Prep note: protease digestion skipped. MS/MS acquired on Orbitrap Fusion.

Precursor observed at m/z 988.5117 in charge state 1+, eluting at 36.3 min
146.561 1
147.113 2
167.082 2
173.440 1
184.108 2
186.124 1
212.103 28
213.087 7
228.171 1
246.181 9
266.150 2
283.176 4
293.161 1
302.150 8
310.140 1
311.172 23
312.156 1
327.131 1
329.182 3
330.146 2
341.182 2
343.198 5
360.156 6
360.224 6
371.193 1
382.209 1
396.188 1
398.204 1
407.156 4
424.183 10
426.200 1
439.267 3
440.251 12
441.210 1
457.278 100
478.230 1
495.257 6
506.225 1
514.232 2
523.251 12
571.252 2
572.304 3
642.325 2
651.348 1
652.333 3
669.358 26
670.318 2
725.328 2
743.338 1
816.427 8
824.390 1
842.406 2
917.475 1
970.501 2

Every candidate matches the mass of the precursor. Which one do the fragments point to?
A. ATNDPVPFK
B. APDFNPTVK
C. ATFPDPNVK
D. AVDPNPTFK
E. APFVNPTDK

Chosen: C (ATFPDPNVK). Matched b and y ions: 4 for A, 5 for B, 10 for C, 3 for D and 3 for E.

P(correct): 99%
Interpreted peaks: 457.278 y4+; 212.103 int PN; 669.358 y6+; 311.172 int PNV; 440.251 y4-NH3+; 523.251 int PDPNV; 424.183 int PDPN; 246.181 y2+; 816.427 y7+; 213.087 int PD; 360.224 y3+; 360.156 int FPD; 572.304 y5+; 439.267 y4-H2O+; 652.333 y6-NH3+; 184.108 int PN-CO; 970.501 precursor-H2O+; 514.232 b5-H2O+; 147.113 y1+; 842.406 b8+; 725.328 b7-H2O+; 651.348 y6-H2O+; 743.338 b7+; 327.131 int DPN; 228.171 y2-H2O+; 917.475 y8+; 426.200 int DPNV; 824.390 b8-H2O+; 310.140 int PDP